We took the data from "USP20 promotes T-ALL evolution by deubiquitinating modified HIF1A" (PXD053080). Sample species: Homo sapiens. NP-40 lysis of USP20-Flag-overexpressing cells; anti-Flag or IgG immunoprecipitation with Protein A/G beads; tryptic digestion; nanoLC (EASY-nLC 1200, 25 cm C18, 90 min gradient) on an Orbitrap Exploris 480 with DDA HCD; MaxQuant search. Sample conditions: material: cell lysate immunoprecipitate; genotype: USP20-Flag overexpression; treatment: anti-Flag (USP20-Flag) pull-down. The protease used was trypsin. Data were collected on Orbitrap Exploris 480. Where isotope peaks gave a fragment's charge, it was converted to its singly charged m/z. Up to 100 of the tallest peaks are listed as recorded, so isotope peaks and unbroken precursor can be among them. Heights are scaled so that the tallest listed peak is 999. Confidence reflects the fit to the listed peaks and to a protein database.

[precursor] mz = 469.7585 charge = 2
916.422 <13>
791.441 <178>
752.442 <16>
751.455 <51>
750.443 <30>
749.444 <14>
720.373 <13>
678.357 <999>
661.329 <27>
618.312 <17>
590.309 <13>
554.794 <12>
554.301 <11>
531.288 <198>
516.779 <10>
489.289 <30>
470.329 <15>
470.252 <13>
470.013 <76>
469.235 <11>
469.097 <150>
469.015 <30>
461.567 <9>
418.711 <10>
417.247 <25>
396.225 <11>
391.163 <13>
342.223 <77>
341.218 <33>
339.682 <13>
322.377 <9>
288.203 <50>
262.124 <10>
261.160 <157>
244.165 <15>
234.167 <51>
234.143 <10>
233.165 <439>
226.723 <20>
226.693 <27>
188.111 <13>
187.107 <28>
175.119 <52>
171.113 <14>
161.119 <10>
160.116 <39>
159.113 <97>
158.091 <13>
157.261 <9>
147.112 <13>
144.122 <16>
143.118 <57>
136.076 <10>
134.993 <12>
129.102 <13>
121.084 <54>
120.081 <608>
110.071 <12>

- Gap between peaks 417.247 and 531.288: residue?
  Observed difference: 114.041. Matching residue: asparagine (N). Residue mass: 114.043.

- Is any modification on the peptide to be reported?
  No, none.

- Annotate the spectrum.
  F immonium 120.081, F immonium isotope 121.084, y1-NH3+ 158.091, y1+ 175.119, a2+ 233.165, a2+ isotope 234.167, b2+ 261.160, y2+ 288.203, y5++ 339.682, FNE internal 391.163, y6++ 396.225, y3+ 417.247, y4+ 531.288, y5-NH3+ 661.329, y5+ 678.357, y6+ 791.441

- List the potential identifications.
  FLFNELR
Certainty: high, 99%
Lower-ranked matches: none in contention

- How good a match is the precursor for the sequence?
  Computed m/z 469.7584, giving +0.3 ppm error.

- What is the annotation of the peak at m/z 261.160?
  Identity of m/z 261.160: b2+ - the first 2 residues (FL), charge 1+.

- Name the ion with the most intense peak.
  The peak at m/z 678.357 is y5+: the last 5 residues (FNELR), charge 1+.